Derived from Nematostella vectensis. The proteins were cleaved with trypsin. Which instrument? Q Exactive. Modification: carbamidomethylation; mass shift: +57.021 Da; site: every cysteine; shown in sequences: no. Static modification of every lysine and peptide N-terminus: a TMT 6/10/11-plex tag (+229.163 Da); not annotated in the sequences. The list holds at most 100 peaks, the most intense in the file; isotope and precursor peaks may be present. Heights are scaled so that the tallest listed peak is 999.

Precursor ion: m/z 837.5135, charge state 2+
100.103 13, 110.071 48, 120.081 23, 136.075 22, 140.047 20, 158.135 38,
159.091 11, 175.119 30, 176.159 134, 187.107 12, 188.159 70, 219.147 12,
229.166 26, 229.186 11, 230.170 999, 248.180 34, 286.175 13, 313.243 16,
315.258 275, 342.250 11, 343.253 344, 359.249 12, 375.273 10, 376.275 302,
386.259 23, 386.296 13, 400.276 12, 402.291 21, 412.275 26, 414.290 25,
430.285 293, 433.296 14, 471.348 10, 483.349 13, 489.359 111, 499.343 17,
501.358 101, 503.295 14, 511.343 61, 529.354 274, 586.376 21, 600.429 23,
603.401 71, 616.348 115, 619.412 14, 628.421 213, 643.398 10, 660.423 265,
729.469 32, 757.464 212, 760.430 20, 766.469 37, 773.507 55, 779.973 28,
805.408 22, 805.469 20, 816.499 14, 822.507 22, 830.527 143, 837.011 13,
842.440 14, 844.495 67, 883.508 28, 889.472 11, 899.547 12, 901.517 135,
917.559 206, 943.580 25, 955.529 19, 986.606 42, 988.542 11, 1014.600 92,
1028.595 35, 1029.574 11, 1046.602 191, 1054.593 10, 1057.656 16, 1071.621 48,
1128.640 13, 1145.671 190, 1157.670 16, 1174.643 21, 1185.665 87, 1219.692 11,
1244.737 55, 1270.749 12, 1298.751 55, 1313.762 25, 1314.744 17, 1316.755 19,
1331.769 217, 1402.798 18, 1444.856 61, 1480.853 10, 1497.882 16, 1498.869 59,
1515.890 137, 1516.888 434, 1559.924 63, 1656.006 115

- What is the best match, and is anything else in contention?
  ISVVESGIGNLK [99%]

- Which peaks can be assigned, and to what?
  376.275 y1; 489.359 y2; 603.401 y3; 660.423 y4; 773.507 y5; 830.527 y6; 917.559 y7; 1046.602 y8; 1145.671 y9; 1244.737 y10; 1331.769 y11; 343.253 b1; 430.285 b2; 529.354 b3; 628.421 b4; 757.464 b5; 844.495 b6; 901.517 b7; 1014.600 b8; 1071.621 b9; 1185.665 b10; 1298.751 b11; 359.249 y1-NH3; 471.348 y2-H2O; 586.376 y3-NH3; 643.398 y4-NH3; 899.547 y7-H2O; 1028.595 y8-H2O; 1029.574 y8-NH3; 1128.640 y9-NH3; 1313.762 y11-H2O; 1314.744 y11-NH3; 412.275 b2-H2O; 511.343 b3-H2O; 883.508 b7-H2O; 315.258 a1; 402.291 a2; 501.358 a3; 600.429 a4; 729.469 a5; 816.499 a6; 986.606 a8; 1157.670 a10; 1270.749 a11; 187.107 internal SV; 286.175 internal SVV; 230.170 cleaved tag